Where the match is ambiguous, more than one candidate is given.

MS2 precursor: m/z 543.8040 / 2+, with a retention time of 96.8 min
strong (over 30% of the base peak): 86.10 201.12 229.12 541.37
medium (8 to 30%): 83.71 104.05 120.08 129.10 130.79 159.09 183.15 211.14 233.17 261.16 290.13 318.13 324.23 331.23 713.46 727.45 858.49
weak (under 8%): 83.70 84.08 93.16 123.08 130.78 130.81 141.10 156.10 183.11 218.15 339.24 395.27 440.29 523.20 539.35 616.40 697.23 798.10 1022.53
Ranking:
#1 DIMWPIIAK 99%
Mods: none
Molecular formula: C52H83N11O12S
Monoisotopic mass: 1085.5943 Da
Intensity explained: 66%
Backbone bonds with an ion: 5 of 8
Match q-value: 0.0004
Taxon: Homo sapiens
Neutral mass: 1085.593 Da
Order not fixed by the main ion series: D1-I2, P5-I6, A8-K9
Interpreted peaks:
84.08,Imm-K-NH3
86.10,Imm-L/I
104.05,Imm-M
129.10,y1-H2O
159.09,Imm-W
183.15,internal-PI-CO
201.12,a2
211.14,internal-PI
218.15,y2
229.12,b2
290.13,internal-MW-CO
318.13,internal-MW
324.23,internal-PII
331.23,y3
395.27,internal-PIIA
541.37,y5
727.45,y6
858.49,y7

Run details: Sample organism: Homo sapiens. A protease was not used on the sample before the peptides were measured. For these measurements the instrument was Q Exactive HF.